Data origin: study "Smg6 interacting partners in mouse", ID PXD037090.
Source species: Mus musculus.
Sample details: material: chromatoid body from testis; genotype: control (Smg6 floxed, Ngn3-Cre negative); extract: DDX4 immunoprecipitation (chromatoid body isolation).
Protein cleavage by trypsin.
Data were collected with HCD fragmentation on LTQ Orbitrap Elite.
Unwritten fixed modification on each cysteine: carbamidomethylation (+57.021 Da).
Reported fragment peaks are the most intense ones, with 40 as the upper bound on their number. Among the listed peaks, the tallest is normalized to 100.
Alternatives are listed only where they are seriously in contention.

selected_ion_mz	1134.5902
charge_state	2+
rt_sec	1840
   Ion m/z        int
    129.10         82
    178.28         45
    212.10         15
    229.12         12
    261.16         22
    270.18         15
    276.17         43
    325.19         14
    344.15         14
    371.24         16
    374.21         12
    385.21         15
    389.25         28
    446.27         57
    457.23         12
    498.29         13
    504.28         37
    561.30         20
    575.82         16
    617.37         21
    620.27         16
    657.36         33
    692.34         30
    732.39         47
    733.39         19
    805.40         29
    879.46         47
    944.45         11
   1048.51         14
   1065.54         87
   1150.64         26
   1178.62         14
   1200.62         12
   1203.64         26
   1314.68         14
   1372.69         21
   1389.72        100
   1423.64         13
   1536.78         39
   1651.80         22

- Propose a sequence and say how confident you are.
  1) FKLDLDFPNLPYLMDGKNK (confidence 98%)

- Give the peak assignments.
  129.10 [y(1)-H2O], 212.10 [internal-PN], 229.12 [internal-LD], 261.16 [y(2)], 276.17 [b(2)], 325.19 [internal-PNL], 344.15 [internal-DLD], 371.24 [b(3)-H2O], 374.21 [internal-LPY], 389.25 [b(3)], 446.27 [y(4)], 457.23 [internal-LDLD], 504.28 [b(4)], 561.30 [y(5)], 617.37 [b(5)], 620.27 [internal-PYLMD], 692.34 [y(6)], 732.39 [b(6)], 879.46 [b(7)], 1048.51 [y(9)-NH3], 1065.54 [y(9)], 1178.62 [y(10)], 1203.64 [b(10)], 1372.69 [y(12)-NH3], 1389.72 [y(12)], 1536.78 [y(13)], 1651.80 [y(14)]

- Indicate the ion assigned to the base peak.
  m/z 1389.72, ion y(12), the last 12 residues (PNLPYLMDGKNK), charge 1+.